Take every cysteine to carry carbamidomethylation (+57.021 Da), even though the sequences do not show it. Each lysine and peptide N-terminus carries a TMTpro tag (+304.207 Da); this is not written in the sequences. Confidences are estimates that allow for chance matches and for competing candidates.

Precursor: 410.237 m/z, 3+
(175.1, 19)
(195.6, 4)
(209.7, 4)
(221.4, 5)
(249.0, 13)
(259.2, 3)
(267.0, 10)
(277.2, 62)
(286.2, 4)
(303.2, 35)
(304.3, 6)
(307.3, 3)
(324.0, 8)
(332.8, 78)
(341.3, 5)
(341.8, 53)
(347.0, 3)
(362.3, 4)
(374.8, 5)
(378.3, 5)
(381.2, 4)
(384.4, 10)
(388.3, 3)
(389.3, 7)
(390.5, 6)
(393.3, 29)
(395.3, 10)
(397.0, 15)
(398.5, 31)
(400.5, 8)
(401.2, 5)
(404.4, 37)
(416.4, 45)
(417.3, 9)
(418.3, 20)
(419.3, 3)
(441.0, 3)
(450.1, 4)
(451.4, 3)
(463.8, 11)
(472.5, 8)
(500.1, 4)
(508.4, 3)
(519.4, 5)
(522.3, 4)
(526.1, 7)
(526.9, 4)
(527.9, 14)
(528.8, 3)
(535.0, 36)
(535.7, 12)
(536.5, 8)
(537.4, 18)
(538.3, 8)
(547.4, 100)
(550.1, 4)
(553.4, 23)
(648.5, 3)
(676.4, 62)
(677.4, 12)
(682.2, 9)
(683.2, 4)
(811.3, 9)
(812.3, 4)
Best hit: IEEHLQR
Confidence in the match: 99%
Alternatives: n/a
Monoisotopic mass: 1227.6896 Da; Share of listed intensity explained: 55%; Bond coverage: 6 of 6; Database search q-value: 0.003; Protein: E3 ubiquitin-protein ligase CHIP (Stub1, Q9WUD1); Location: 258-264; Organism: Mus musculus; Peptide ends: one end was not made by the enzyme; Stretches of unproven order: none
Peak assignments: 175.1 (y1) | 277.2 (y4++) | 286.2 (y2-NH3) | 303.2 (y2) | 341.8 (y5++) | 404.4 (precursor-H2O+++) | 416.4 (y3) | 417.3 (y3 isotope) | 418.3 (b1) | 419.3 (b1 isotope) | 463.8 (b5++) | 527.9 (b6++) | 547.4 (b2) | 553.4 (y4) | 648.5 (a3) | 676.4 (b3) | 677.4 (b3 isotope) | 811.3 (y6) | 812.3 (y6 isotope)

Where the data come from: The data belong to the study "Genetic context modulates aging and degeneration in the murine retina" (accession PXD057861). Sample: Mus musculus. Sample conditions: material: retina; mixed conditions: nine mouse strains at 4, 12 and 18 months, both sexes, plus pooled carrier channel. Cleaved with trypsin. Mass spectrometer Orbitrap Eclipse, fragmentation CID. Fragment masses are of low resolution, good to about 0.5 m/z.